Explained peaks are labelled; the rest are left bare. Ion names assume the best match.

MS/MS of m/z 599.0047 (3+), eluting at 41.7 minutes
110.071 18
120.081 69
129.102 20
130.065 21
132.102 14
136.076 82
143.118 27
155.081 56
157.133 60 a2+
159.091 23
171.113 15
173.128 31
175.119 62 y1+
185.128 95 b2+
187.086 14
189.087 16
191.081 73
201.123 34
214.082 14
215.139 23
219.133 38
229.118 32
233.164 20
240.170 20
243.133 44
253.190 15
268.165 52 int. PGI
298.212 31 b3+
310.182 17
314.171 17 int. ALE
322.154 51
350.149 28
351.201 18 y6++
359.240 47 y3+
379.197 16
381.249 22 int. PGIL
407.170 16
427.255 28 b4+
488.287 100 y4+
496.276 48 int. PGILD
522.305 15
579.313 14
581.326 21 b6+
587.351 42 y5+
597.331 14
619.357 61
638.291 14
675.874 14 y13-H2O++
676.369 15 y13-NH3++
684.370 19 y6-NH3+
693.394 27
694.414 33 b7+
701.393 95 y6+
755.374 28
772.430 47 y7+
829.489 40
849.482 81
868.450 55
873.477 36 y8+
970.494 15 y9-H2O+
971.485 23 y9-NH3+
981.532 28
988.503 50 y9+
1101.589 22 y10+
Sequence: LALEPGILDTANVEALR (confidence 99%)
PTMs: none
Elemental formula: C79H135N21O26
Intensity explained: 45%
Source protein: Vasorin (VASN, Q6EMK4)
Protein's organism: Homo sapiens

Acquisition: Species sampled: Homo sapiens. Recorded for this sample: material: urine; clinical group: healthy; extract: protein fraction (ultrafiltration retentate, digested); fraction: fraction 3-5; method: LC-MS/MS, Q Exactive. Note that fragmentation was by HCD.